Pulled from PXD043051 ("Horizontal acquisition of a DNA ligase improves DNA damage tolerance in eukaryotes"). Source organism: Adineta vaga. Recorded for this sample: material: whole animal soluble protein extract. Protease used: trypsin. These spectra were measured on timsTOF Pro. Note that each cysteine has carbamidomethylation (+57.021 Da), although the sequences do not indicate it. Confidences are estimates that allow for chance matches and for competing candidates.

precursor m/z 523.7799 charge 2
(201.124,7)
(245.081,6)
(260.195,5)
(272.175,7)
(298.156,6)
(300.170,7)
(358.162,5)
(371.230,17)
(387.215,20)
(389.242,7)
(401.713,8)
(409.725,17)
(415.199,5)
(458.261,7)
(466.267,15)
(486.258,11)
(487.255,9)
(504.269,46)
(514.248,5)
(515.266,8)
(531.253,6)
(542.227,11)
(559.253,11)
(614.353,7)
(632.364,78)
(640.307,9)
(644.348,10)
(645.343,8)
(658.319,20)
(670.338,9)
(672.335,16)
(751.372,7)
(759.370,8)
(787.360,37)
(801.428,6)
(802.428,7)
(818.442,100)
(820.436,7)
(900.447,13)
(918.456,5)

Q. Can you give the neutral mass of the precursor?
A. Neutral mass: 1045.545 Da; formula: (m/z − 1.00728) × 2.

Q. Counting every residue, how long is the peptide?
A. 8 amino acid residues.

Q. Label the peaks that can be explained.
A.
201.12	a2
260.20	y2
272.18	int. LW-CO
300.17	int. LW
358.16	int. DEL
371.23	y3-H2O
389.24	y3
409.73	y6++
415.20	b3
466.27	y7++
486.26	y4-H2O
504.27	y4
515.27	p-NH3++
559.25	int. WKDE
614.35	y5-H2O
632.36	y5
640.31	b5-H2O
658.32	b5
759.37	a6
787.36	b6
818.44	y6
900.45	b7

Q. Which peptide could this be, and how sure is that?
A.
* DLWKDELK 99%